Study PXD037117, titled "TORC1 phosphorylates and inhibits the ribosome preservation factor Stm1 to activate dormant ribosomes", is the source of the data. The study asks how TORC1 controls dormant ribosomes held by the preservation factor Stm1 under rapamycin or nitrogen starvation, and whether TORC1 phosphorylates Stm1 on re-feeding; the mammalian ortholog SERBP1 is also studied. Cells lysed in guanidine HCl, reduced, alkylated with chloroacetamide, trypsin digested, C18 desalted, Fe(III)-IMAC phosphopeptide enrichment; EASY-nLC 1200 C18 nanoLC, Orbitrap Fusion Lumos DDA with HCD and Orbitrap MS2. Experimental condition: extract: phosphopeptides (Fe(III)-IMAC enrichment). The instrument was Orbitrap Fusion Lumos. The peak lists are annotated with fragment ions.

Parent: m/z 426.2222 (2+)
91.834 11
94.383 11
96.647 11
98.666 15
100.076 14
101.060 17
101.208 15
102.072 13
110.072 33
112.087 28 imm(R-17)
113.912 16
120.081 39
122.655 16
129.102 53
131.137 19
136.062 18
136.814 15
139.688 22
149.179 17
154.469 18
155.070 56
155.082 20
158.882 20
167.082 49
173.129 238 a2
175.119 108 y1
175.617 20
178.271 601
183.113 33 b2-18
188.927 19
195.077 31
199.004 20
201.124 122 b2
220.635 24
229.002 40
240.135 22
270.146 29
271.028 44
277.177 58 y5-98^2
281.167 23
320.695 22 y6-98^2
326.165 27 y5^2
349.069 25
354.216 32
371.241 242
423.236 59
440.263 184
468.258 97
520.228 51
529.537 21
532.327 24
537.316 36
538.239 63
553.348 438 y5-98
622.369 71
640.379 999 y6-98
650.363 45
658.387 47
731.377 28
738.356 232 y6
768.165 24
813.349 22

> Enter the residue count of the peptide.
A total of 7 residues.

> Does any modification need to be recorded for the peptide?
Modified: yes (phosphorylation on S4).

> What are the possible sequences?
ISPS[Phospho]VLR, probability 0.98